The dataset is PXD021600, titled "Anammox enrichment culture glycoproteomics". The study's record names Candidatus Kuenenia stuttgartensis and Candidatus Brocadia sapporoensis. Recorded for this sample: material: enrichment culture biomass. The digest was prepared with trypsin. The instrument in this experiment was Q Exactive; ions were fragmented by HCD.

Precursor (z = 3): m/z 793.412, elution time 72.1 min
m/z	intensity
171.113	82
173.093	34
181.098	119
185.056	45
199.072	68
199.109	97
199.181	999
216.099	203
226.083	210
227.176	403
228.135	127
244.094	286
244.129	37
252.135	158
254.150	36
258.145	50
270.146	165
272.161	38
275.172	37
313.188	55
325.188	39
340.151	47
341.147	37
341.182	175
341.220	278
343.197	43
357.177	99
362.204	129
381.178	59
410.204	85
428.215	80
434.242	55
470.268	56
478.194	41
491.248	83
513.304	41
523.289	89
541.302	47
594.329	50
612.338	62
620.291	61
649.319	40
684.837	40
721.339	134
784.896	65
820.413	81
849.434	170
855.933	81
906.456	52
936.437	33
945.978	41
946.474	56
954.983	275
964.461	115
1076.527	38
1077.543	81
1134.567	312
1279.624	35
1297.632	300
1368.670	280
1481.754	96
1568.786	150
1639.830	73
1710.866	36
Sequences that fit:
- IINEPTAASLAYGLDKTEESQK [99%]
Modifications: none
Chemical formula: C103H168N26O38
Calculated monoisotopic mass: 2377.2013 Da
Explained intensity: 89%
Bond coverage: 19 of 21
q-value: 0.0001
Species: Kuenenia stuttgartiensis
Residues the ladder does not order: Q21-K22
Peaks accounted for:
199.181	a2
227.176	b2
1134.567	y10
1297.632	y11
244.094	internal NE
1368.670	y12
341.220	b3
954.983	y18²⁺
226.083	internal NE-H2O
216.099	internal SQ
341.182	internal PTAA
849.434	y7
270.146	internal PTA
252.135	internal PTA-H2O
1568.786	y14
721.339	y6
362.204	y3
228.135	internal IN
181.098	internal PT-H2O
964.461	y8
357.177	internal INE
199.109	internal PT
1481.754	y13
491.248	y4
171.113	internal GL
820.413	y15²⁺
855.933	y16²⁺
1077.543	y9
428.215	internal PTAAS
1639.830	y15
784.896	y14²⁺
620.291	y5
946.474	y18-NH3²⁺
906.456	y17²⁺
258.145	y2-NH3
541.302	internal PTAASL
343.197	internal AASL
945.978	y18-H2O²⁺
649.319	y11²⁺
684.837	y12²⁺
1076.527	y20²⁺
272.161	internal ASL
275.172	y2
244.129	internal DK
341.147	internal NEP
254.150	internal ASL-H2O
1710.866	y16
1279.624	y11-H2O
173.093	y3-NH3²⁺